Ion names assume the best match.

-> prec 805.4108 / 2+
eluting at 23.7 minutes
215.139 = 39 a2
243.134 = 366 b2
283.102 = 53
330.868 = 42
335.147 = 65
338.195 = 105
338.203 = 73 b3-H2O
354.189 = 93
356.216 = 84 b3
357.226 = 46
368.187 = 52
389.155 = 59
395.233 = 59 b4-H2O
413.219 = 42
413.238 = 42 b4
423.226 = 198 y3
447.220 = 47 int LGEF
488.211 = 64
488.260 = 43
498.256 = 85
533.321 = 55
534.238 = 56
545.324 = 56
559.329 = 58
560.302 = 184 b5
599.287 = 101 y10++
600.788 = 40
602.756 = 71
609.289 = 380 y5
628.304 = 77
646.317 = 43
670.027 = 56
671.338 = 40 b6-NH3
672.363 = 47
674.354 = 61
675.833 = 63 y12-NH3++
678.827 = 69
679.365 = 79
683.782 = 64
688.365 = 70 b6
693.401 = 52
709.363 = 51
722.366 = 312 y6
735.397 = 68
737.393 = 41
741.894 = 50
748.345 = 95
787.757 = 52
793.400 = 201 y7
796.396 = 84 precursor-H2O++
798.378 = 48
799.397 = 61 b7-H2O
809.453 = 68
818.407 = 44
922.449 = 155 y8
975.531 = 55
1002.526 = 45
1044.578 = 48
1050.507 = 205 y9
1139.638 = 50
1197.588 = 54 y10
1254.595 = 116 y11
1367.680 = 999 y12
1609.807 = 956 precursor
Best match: ELIGFQEALGEFEK [high, 99%]
Calculated mass: 1608.8035 Da
Matched intensity: 68%
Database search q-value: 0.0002
Precursor neutral mass: 1608.807 Da
Residues whose order the peaks leave open: E1-L2, G10-E11, F12-K14

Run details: organism=Akkermansia muciniphila ATCC BAA-835. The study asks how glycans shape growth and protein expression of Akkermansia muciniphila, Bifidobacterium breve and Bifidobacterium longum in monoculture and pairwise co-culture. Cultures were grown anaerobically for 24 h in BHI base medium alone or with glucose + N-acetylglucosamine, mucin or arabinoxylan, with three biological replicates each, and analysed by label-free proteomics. Conditions of this sample: strain: ATCC BAA-835; treatment: monoculture; medium: BHI base medium; material: cell pellet; time: 24 h. Digest: trypsin. The mass spectrometer used for acquisition was timsTOF Pro.